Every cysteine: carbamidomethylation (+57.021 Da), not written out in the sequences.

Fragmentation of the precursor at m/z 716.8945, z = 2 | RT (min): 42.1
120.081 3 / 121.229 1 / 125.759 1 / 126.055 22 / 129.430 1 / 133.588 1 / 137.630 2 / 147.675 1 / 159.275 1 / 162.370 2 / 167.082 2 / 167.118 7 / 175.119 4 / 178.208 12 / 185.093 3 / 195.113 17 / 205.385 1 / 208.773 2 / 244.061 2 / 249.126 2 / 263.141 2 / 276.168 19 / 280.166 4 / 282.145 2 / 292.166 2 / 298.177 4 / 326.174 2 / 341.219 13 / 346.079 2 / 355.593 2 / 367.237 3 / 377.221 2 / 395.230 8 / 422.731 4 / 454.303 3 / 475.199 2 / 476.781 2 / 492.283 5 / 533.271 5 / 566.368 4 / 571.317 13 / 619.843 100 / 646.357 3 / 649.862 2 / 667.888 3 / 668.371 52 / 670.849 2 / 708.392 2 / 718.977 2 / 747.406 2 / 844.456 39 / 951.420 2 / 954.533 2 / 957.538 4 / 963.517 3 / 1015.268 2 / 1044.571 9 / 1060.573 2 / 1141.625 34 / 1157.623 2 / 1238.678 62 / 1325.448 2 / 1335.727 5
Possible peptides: {"PPPPSLPTIGAETR": "high, 99%"}
Monoisotopic mass: 1431.7722 Da
Precursor error: +1.6 ppm
Share of listed intensity explained: 78%
Cleavages seen: 11 of 13
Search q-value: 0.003
Protein match: Histone-lysine N-methyltransferase SETD5 (SETD5, Q9C0A6)
Organism: Homo sapiens
Observed mass: 1431.774 Da
Peptide ends: one end was not made by the enzyme
Order not shown by the fragments: S5-L6, A11-E12
Assignments:
619.843	y12++
1238.678	y12
668.371	y13++
844.456	y8
1141.625	y11
276.168	y2
195.113	b2
571.317	y11++
1044.571	y10
395.230	int(PPSL)
167.118	a2
492.283	int(PPPSL)
1335.727	y13
533.271	y5
175.119	y1
280.166	int(PSL-H2O)
957.538	b10
298.177	int(PSL)
422.731	y8++
185.093	int(PS)
646.357	y6
167.082	int(PS-H2O)
282.145	int(PPS)
1157.623	b12
747.406	y7
292.166	b3

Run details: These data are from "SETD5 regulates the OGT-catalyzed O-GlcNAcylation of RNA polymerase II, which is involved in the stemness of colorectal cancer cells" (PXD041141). The sample material stems from Homo sapiens. Conditions of this sample: material: cells; genotype: overexpression of Flag-tagged SETD5 and OGT; treatment: Thiamet-G (OGA inhibitor); extract: anti-FLAG immunoprecipitation, SETD5 gel band in-gel tryptic digest. The enzyme used for digestion was trypsin. Instrument: Orbitrap Fusion Lumos, HCD.